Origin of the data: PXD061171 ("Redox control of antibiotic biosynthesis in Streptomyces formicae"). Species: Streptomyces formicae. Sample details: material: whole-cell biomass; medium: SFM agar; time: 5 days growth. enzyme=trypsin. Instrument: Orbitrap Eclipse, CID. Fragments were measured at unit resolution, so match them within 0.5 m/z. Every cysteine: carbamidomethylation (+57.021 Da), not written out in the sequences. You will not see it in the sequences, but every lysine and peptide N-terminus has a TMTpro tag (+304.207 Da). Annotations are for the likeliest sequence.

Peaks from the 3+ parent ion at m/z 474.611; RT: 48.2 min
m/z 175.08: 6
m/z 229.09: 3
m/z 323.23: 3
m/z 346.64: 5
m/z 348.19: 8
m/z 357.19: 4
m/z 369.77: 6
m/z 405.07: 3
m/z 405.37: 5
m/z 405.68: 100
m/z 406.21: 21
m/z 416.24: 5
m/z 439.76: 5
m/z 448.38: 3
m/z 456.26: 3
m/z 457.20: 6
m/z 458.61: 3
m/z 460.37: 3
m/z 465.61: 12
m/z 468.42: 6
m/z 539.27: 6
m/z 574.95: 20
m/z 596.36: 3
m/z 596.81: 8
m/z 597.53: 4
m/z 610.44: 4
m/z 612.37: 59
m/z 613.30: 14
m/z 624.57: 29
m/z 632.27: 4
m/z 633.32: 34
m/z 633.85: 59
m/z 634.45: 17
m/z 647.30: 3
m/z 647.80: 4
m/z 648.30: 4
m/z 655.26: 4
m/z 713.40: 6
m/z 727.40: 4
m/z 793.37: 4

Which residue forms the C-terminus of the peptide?
Residue: arginine (R).

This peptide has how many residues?
Its length is 10 residues.

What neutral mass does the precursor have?
1420.811 Da, where the mass equals 3 times (m/z − 1.00728).

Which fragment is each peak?
y1	175.08
b3^2+	348.19
b4^2+	405.68
y4	416.24
b8^2+	574.95
y6	612.37
y6 isotope	613.30
b9^2+	624.57
y7	727.40
b4-NH3	793.37

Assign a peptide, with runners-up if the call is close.
YARDPVAAVR
Posterior probability: 0.99

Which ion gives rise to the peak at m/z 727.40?
The peak at m/z 727.40 comes from y7, that is, the last 7 residues (DPVAAVR), charge 1+.